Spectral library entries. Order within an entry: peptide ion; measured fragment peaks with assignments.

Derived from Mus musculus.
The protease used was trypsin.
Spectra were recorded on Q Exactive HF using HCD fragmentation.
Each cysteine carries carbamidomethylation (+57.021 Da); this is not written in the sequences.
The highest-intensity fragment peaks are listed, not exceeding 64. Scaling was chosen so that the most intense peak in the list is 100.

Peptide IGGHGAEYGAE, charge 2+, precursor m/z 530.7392
147.077=6, 147.113=11
148.061=100 [y1], 155.118=6
157.097=13, 175.119=5
196.580=5, 201.124=75
203.121=7, 213.123=6
219.098=32 [y2], 221.091=8
227.102=6, 227.238=5
229.118=33, 247.109=6
266.163=5, 267.574=6
295.655=5, 305.054=44
328.187=8, 337.198=6 [a4]
365.194=6 [b4], 379.186=8
429.276=6, 458.192=6
493.253=14 [b6], 509.209=10
597.099=5, 600.311=13
604.287=7 [b7-H2O], 621.998=6
622.294=18 [b7], 642.321=7
670.301=8, 672.273=10
679.311=5, 714.340=6
716.858=10, 716.944=16
729.295=19, 731.346=9
732.355=23, 737.355=8
750.353=6, 757.362=8 [a8]
767.344=8 [b8-H2O], 785.361=11 [b8]
800.329=17, 814.391=9 [a9]
824.372=7 [b9-H2O], 831.421=20
842.380=51 [b9], 875.485=9
885.424=9 [a10], 895.406=7 [b10-H2O]
913.418=17 [b10]
Probability: 0.99

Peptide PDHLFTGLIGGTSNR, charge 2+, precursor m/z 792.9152
154.141=3, 156.077=2
163.774=2, 175.119=6 [y1]
178.053=4, 195.077=4 [b2-H2O]
197.129=3, 208.073=100
208.085=6, 208.090=5
213.086=3 [b2], 223.155=3 [internal HL-CO]
228.134=3 [internal IGG], 249.469=2
251.149=4 [internal HL], 305.059=17
322.247=3, 341.617=3
350.146=15 [b3], 394.173=7
435.235=4 [a4], 463.232=6 [b4]
515.113=3, 534.264=4 [y5]
570.612=3, 591.285=9 [y6]
678.359=3 [y13-NH3++], 686.869=5 [y13++]
704.368=5 [y7], 755.455=3
775.374=4, 783.906=4 [precursor-H2O++]
812.370=4, 817.451=3 [y8]
874.471=13 [y9], 975.525=17 [y10]
1040.463=4, 1122.594=30 [y11]
1235.664=12 [y12]
Probability: 0.99

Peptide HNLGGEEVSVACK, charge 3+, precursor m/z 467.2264
145.097=26, 147.113=10 [y1]
159.113=10, 160.043=6
173.092=35, 175.119=11
178.053=100, 183.113=7
187.108=7, 187.144=38
196.064=12, 201.087=20
201.123=8, 210.025=22
210.775=7, 210.787=48
212.041=11, 215.139=9
220.926=16, 223.094=7
233.129=8, 244.129=10
249.160=29, 249.983=14
252.109=17 [b2], 256.529=9
265.960=18, 267.121=29
267.960=8, 272.172=31
289.162=11, 300.155=7
307.144=21 [y2], 333.945=7
338.917=22, 378.180=35 [y3]
381.935=7, 382.943=25
385.223=9, 418.241=9
424.955=15, 449.829=9
477.250=17 [y4], 479.236=10 [b5]
491.221=7, 560.997=7
561.258=7, 564.282=45 [y5]
590.288=10, 590.351=13
604.307=7, 608.279=20 [b6]
663.350=8 [y6], 671.382=11
672.389=25, 689.420=10
719.333=30, 737.322=34 [b7]
750.318=8, 751.323=10
760.456=20, 821.355=12
822.363=13, 921.429=8 [y8]
Probability: 0.99

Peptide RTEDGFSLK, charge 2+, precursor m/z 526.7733
147.113=85 [y1], 159.092=8
159.113=13, 161.038=11
169.134=9, 173.128=10 [internal SL-CO]
175.119=37, 178.053=12
183.112=8 [internal SL-H2O], 184.170=7
201.123=7 [internal SL], 210.025=9
212.040=7, 213.086=9
213.124=22, 230.081=8
230.113=18, 249.988=8
260.197=21 [y2], 266.080=19
276.046=10, 286.118=11
297.130=9, 300.033=10
300.065=9, 304.042=11
304.161=17, 305.053=42
305.074=8, 314.113=7
315.998=11, 339.677=7
347.228=14 [y3], 403.229=18
467.349=59, 485.242=8
502.226=60 [b4], 510.004=8
516.310=12, 517.769=21 [precursor-H2O++]
518.262=20 [precursor-NH3++], 551.319=21 [y5]
559.248=26 [b5], 604.348=14
660.365=13, 661.366=18
678.318=15 [a6], 706.315=44 [b6]
721.108=16, 721.198=14
721.355=7, 730.380=8
747.396=16, 748.401=23
762.333=7, 765.351=24 [a7]
775.338=51 [b7-H2O], 793.348=100 [b7]
878.437=69 [a8], 888.417=7 [b8-H2O]
906.434=49 [b8], 923.452=7
924.444=11, 984.350=11
Probability: 0.98